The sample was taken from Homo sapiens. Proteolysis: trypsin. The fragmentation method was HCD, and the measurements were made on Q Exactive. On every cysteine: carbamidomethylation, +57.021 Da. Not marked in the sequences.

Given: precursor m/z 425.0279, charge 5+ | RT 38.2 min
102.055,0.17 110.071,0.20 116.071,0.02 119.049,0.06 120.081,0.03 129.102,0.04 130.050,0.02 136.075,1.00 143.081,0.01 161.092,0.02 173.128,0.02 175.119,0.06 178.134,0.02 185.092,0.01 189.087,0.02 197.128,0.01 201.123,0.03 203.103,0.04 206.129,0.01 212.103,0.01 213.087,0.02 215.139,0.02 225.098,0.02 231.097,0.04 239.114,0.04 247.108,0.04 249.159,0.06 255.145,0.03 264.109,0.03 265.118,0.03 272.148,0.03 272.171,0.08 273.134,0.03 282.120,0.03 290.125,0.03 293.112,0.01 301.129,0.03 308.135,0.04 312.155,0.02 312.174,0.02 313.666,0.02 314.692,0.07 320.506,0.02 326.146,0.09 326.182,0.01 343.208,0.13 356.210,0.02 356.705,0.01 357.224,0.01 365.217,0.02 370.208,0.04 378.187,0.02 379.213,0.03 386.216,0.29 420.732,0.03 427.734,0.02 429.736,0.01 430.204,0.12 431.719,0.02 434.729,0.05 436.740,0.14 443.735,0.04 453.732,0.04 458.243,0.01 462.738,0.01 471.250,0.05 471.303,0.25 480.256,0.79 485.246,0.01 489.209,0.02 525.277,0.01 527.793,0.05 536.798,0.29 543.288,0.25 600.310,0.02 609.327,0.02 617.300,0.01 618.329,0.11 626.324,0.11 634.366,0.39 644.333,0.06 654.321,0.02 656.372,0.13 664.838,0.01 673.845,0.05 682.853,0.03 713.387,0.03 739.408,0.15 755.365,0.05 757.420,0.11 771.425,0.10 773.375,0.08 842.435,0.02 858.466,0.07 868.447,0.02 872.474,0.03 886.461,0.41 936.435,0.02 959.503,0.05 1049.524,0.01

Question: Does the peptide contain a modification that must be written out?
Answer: No, none.

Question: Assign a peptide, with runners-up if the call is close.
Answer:
#1 LSRADLTEYLSTHYKAPR	near certain

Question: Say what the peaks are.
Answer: 102.055: immonium E | 110.071: immonium H | 136.075: immonium Y | 161.092: internal ST-CO | 173.128: a2 | 175.119: y1 | 189.087: internal ST | 197.128: internal LT-H2O | 201.123: b2 | 203.103: internal TE-CO | 213.087: internal TE-H2O | 215.139: internal LT | 231.097: internal TE | 239.114: internal TH | 255.145: y2-NH3 | 265.118: internal EY-CO | 272.148: b5++ | 272.171: y2 | 273.134: internal HY-CO | 293.112: internal EY | 301.129: internal HY | 308.135: internal STH-H2O | 320.506: y8+++ | 326.146: internal STH | 326.182: y3-NH3 | 343.208: y3 | 357.224: b3 | 370.208: b7-H2O++ | 379.213: b7++ | 386.216: y6++ | 427.734: y7-H2O++ | 430.204: internal SRAD | 434.729: b8-H2O++ | 436.740: y7++ | 443.735: b8++ | 471.250: y8-H2O++ | 471.303: y4 | 480.256: y8++ | 489.209: internal STHY | 527.793: y9-H2O++ | 536.798: y9++ | 543.288: b5 | 609.327: y10-H2O++ | 618.329: y10++ | 634.366: y5 | 656.372: b6 | 673.845: y11-H2O++ | 682.853: y11++ | 739.408: b7-H2O | 757.420: b7 | 771.425: y6 | 858.466: a8 | 868.447: b8-H2O | 872.474: y7 | 886.461: b8 | 959.503: y8 | 1049.524: b9